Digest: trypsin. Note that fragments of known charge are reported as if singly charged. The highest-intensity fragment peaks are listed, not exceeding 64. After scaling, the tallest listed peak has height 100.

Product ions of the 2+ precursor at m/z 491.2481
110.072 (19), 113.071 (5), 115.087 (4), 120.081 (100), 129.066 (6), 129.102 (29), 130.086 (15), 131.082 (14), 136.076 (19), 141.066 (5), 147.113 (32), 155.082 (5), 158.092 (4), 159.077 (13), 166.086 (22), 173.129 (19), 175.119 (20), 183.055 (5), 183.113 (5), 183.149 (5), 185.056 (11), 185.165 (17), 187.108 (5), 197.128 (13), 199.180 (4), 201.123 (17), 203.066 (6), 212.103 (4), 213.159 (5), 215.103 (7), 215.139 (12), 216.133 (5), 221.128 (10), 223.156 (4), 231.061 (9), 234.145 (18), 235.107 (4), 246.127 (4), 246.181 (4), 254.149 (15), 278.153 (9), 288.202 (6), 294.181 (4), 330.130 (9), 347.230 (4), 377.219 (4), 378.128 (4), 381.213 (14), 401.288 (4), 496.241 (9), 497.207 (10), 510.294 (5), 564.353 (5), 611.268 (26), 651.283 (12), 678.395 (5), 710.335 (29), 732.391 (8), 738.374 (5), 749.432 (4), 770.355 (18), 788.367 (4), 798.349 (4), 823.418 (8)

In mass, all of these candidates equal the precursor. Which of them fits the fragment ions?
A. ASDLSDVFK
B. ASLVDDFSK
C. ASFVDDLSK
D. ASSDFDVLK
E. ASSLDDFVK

B, namely ASLVDDFSK. For the b and y ions, the match counts are 4 for A, 8 for B, 5 for C, 3 for D and 4 for E.

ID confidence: confident, 99%
Ions assigned: 120.081: immonium F; 129.102: y1-H2O; 130.086: y1-NH3; 131.082: a2; 141.066: b2-H2O; 147.113: y1; 159.077: b2; 173.129: internal SL-CO; 183.113: internal SL-H2O; 185.165: internal LV-CO; 187.108: internal VD-CO; 201.123: internal SL; 203.066: internal DD-CO; 213.159: internal LV; 215.103: internal VD; 216.133: y2-H2O; 231.061: internal DD; 234.145: y2; 235.107: internal FS; 254.149: b3-H2O; 330.130: internal VDD; 378.128: internal DDF; 381.213: y3; 496.241: y4; 611.268: y5; 710.335: y6; 823.418: y7